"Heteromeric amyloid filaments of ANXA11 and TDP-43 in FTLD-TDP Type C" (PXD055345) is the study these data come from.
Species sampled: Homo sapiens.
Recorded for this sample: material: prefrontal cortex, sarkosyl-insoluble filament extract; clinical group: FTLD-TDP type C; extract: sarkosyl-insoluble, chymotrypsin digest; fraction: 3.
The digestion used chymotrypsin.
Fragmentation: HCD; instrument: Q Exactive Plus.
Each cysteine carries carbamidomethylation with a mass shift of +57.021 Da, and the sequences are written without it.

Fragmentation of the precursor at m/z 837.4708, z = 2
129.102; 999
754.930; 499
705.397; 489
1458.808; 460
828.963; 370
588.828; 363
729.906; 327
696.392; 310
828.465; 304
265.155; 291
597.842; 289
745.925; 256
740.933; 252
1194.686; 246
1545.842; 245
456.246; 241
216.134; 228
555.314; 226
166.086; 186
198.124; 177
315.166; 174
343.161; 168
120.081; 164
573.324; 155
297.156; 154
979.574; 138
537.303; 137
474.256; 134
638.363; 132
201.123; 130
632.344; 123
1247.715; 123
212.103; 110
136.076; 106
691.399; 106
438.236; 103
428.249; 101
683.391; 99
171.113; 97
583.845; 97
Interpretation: KSPNGTIRNILGGTVF
Certainty: very likely, 90%
Alternatives: -
PTMs: none; Molecular formula: C74H124N22O22; Error: +0.6 ppm; Matched intensity: 56%; Cleavages seen: 6 of 15; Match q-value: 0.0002; Stretches of unproven order: P3-N4, G5-L11, G12-T14
Peak annotations:
b15²⁺ 754.93
b14²⁺ 705.40
y14 1458.81
parent-NH3²⁺ 828.96
y14²⁺ 729.91
b14-H2O²⁺ 696.39
parent-H2O²⁺ 828.47
y2 265.16
b15-H2O²⁺ 745.93
b11 1194.69
y15 1545.84
b2 216.13
y1 166.09
b2-H2O 198.12
GGTV internal 315.17
Imm-F 120.08
TV internal 201.12
y12 1247.72
PN internal 212.10
LG internal 171.11